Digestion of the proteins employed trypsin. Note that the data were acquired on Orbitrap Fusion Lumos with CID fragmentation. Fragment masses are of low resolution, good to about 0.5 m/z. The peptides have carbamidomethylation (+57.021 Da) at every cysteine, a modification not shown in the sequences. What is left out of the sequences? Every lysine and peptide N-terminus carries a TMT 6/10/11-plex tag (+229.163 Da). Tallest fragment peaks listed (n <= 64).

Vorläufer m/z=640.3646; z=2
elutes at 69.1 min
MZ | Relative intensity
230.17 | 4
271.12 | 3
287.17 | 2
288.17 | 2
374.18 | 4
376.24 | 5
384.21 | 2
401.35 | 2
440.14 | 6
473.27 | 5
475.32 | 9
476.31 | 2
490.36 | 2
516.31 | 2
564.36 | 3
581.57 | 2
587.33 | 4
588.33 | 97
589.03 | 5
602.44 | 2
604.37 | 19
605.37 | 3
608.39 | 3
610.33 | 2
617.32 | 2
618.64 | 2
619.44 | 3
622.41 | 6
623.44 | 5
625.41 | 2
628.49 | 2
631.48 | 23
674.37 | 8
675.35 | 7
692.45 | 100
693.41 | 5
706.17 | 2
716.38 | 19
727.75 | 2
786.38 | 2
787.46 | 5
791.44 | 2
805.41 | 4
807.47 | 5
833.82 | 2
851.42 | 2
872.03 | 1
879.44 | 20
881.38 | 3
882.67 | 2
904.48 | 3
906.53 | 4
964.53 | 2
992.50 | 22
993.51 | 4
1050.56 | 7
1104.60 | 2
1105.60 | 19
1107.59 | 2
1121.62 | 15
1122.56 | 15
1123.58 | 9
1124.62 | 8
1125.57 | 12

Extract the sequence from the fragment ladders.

The precursor sits at m/z 640.3646 with charge 2+, so the neutral mass is 1278.715 Da.

We read the y series from the C-terminus, starting from water plus a proton (19.018):
y(n) 401.35: +382.33 = a gap of unknown composition
y(n) 564.36: +163.01 = Y
y(n) 692.45: +128.09 = Q
y(n) 807.47: +115.02 = D
y(n) 906.53: +99.06 = V
Mass difference, last y ion to MH+: 373.19 = a gap that may be G + S, after taking off the terminal +229.16 (this step gives no order)

The b ions, taken from the N-terminus, build up from a proton (1.007):
b2 374.18: +373.17 = a gap that may be G + S, after taking off the terminal +229.16 (this step gives no order)
b3 473.27: +99.09 = V
b4 588.33: +115.06 = D
b5 716.38: +128.05 = Q
b6 879.44: +163.06 = Y
b7 992.50: +113.06 = L/I
b8 1105.60: +113.10 = L/I
From the last b ion to the whole peptide (MH+, less water): 156.11 = R

Combined: [373.17 Da]VDQYLLR. These steps give only the mass of each gap. L is written for L/I.

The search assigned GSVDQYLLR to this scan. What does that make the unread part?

- [TMT6plex]-GS: calculated 373.216, observed 373.17
Total: 1278.713 Da calculated, 1278.715 Da from the precursor.

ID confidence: high
Peak identities: 271.12 (y2-NH3) | 374.18 (b2) | 401.35 (y3) | 473.27 (b3) | 564.36 (y4) | 588.33 (b4) | 631.48 (parent-H2O++) | 674.37 (y5-H2O) | 692.45 (y5) | 693.41 (y5 iso1) | 716.38 (b5) | 807.47 (y6) | 879.44 (b6) | 906.53 (y7) | 992.50 (b7) | 1105.60 (b8)